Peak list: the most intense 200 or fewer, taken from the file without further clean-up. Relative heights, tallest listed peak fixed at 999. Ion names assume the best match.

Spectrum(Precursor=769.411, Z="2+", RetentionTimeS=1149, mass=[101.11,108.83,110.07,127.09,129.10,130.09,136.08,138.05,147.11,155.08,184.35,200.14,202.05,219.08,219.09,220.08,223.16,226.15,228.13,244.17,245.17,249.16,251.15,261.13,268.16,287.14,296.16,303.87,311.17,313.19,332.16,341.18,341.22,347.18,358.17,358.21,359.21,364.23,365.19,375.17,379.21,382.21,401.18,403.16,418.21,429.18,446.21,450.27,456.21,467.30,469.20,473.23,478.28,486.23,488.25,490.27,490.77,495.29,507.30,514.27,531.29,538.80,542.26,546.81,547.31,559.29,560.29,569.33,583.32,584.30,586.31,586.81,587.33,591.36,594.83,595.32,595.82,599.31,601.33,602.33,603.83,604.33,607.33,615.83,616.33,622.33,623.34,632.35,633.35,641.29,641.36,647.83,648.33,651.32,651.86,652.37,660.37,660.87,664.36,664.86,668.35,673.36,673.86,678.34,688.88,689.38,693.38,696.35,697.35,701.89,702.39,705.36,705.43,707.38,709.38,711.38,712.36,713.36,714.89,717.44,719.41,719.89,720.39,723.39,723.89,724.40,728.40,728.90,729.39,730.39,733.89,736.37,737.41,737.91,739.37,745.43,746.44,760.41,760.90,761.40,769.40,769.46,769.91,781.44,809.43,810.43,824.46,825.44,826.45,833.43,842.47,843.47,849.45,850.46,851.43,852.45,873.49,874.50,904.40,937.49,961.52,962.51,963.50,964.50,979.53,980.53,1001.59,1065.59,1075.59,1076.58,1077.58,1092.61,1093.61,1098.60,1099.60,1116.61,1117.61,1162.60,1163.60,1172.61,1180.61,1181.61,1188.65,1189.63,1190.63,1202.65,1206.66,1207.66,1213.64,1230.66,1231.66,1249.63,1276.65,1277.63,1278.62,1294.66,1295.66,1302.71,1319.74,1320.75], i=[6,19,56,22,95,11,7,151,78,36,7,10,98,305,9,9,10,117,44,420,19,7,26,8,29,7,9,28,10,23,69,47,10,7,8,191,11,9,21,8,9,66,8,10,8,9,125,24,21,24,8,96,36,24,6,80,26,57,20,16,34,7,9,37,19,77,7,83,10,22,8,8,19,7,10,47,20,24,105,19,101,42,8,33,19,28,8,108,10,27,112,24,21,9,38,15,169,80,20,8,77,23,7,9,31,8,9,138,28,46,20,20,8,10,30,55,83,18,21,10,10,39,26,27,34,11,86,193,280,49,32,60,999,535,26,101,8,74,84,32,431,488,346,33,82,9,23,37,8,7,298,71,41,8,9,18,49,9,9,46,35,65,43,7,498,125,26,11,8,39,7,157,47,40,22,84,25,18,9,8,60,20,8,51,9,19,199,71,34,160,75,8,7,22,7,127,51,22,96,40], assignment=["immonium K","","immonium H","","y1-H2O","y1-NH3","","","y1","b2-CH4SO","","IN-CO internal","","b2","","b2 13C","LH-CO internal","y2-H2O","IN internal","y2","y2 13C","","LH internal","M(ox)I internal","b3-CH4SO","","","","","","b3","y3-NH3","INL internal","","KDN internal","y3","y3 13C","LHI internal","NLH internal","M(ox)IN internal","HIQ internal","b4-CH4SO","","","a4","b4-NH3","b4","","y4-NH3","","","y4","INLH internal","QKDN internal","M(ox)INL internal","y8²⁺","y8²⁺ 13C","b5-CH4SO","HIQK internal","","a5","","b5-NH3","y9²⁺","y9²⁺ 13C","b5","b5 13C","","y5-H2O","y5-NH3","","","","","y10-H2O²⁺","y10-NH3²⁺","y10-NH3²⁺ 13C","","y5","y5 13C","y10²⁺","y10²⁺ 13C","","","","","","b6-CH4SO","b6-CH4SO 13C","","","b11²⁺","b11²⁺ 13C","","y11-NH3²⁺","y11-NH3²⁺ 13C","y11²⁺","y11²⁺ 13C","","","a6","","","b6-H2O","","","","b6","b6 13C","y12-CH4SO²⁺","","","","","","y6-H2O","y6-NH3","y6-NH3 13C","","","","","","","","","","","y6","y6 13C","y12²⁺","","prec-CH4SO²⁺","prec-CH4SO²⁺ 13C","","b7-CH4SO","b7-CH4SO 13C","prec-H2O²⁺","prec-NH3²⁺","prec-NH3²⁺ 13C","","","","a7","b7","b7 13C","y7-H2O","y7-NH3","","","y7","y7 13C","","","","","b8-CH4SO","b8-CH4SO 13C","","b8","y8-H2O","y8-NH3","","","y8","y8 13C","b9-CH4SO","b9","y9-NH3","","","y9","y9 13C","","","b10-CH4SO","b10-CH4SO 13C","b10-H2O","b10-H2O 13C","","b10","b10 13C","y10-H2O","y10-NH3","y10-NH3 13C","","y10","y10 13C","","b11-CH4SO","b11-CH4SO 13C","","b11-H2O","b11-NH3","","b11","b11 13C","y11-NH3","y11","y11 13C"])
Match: AM(ox)INLHIQKDNPK (confidence 99%)
Modifications: oxidation on M2
Elemental formula: C66H112N20O20S
Monoisotopic mass: 1536.8082 Da
Explained intensity: 73%
Bond coverage: 12 of 12
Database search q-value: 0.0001
Measured neutral mass: 1536.807 Da
Residues whose order the peaks leave open: none

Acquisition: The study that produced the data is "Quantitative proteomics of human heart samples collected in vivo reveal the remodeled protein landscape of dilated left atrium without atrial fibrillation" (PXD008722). The specimen is from Homo sapiens. Sample conditions: material: right atrium biopsy; clinical group: mitral valve regurgitation; fraction: 12. The digestion used trypsin. Which instrument and fragmentation? Q Exactive and HCD.